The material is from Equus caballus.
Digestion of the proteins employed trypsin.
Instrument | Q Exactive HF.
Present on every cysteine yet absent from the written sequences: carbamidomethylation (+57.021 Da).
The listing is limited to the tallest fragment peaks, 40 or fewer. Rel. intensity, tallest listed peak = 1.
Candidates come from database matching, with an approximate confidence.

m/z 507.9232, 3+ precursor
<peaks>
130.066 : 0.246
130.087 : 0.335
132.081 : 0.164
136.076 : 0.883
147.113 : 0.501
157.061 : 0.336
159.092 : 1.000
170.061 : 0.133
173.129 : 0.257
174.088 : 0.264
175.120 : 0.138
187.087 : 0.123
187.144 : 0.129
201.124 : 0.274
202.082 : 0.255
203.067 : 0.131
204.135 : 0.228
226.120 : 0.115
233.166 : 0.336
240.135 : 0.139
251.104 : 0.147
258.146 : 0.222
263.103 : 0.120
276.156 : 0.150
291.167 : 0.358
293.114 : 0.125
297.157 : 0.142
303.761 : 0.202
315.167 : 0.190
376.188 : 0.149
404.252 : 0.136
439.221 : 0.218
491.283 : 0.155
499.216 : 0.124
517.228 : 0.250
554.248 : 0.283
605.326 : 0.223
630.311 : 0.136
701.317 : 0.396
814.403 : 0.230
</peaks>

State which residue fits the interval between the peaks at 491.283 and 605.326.
The residue matching the gap of 114.043 is asparagine (N), residue mass 114.043.

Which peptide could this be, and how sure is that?
KSDADLTWNSLSGK [99%]

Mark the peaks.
[(147.113, "y1+"), (204.135, "y2+"), (291.167, "y3+"), (404.252, "y4+"), (491.283, "y5+"), (605.326, "y6+"), (517.228, "b5+"), (630.311, "b6+"), (130.087, "y1-NH3+"), (499.216, "b5-H2O+"), (240.135, "internal LSG-H2O"), (258.146, "internal LSG"), (297.157, "internal NSL-H2O"), (315.167, "internal NSL"), (159.092, "imm(W)")]

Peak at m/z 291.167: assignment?
m/z 291.167 is assigned as y3+, that is, the last 3 residues (SGK), charge 1+.

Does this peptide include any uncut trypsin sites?
Cleavage did not occur after K1; the total is 1.